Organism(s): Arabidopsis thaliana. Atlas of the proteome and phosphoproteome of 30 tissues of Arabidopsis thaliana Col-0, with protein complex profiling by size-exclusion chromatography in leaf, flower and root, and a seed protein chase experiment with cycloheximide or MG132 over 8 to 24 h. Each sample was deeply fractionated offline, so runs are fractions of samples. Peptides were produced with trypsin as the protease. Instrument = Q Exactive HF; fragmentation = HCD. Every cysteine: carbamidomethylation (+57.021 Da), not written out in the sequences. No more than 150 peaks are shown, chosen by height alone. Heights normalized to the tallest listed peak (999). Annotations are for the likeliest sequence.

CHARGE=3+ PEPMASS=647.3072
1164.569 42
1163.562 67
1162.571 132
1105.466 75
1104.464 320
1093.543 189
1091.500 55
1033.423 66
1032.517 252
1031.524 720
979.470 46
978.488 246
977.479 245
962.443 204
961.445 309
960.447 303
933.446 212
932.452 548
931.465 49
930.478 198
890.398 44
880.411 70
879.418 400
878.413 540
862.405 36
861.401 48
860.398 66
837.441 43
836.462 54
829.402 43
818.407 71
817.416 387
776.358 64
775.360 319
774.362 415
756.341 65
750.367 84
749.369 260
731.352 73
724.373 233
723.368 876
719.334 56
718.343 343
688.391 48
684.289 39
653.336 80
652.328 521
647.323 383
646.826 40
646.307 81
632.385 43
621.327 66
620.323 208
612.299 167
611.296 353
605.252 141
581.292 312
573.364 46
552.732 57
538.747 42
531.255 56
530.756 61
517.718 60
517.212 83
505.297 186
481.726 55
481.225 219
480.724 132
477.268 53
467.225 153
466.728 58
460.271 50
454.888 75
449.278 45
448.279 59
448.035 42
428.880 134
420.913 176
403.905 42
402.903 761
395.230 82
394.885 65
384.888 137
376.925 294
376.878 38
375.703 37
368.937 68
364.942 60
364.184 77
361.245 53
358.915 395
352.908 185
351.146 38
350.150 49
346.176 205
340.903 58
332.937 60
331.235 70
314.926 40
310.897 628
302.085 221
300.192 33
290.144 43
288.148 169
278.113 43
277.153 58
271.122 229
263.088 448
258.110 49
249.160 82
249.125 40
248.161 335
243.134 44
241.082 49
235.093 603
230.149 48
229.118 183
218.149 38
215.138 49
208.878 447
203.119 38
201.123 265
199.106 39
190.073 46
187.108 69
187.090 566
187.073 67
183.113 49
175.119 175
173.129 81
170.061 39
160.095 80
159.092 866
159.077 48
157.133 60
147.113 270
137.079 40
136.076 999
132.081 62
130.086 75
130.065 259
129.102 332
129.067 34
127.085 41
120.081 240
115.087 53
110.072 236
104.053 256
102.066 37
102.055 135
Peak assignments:
147.113,y1
248.161,y2
395.230,y3
581.292,y5
652.328,y6
723.368,y7
836.462,y8
1093.543,y11
278.113,b2
684.289,b5
1033.423,b8
517.212,b8 2+
1104.464,b9
552.732,b9 2+
129.102,y1-H2O
130.086,y1-NH3
230.149,y2-H2O
258.110,internal ADA
102.055,Imm-E
120.081,Imm-F
136.076,Imm-Y
137.079,Imm-Y iso1
517.718,b8 2+ iso1
653.336,y6 iso1
724.373,y7 iso1
1105.466,b9 iso1
ID: YNDKYYADAIAAGEFTK
Confidence: 99%
Modified residues: none; Theoretical neutral mass: 1938.9000 Da; Error: -0.1 ppm; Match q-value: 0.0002; Observed mass: 1938.900 Da; Residues the ladder does not order: Y1-N2, D3-Y5, A7-D8, G13-E14